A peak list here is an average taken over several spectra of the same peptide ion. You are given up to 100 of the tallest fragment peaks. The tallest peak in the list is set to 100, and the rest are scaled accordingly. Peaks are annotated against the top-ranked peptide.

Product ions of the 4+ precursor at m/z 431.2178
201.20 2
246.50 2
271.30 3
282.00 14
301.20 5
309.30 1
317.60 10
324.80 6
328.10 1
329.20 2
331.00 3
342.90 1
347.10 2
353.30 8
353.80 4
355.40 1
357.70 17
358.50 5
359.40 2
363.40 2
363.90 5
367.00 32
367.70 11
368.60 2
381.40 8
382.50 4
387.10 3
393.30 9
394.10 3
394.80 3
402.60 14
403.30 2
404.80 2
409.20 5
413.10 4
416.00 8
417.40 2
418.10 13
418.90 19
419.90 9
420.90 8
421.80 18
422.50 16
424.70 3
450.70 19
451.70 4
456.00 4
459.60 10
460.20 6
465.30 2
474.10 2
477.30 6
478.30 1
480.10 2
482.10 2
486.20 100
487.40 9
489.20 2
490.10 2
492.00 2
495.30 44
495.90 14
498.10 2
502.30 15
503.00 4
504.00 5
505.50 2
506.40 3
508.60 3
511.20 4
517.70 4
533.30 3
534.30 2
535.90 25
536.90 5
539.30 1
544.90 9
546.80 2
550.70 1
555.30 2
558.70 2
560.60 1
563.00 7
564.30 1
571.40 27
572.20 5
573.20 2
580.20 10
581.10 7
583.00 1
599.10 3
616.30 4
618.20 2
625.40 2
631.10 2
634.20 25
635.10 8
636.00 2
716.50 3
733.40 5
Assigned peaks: 367.00 = y6++; 402.60 = b8++ or y7++; 459.60 = y8++; 495.30 = y9++; 544.90 = y10++; 580.20 = y11++; 634.20 = b6; 635.10 = b6 M+1; 733.40 = b7
Best hit: AESFQAVADATLAYHK [near certain]
Chemical formula: C77H116N20O25
Calculated mass: 1720.8420 Da
Intensity explained: 21%
Bonds covered: 5 of 15
From protein: ADP-L-glycero-D-manno-heptose-6-epimerase (hldD, P67910)
Location: 240-255

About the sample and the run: Organism: Escherichia coli. Fragmented using CID. Fragment masses are of low resolution, good to about 0.5 m/z.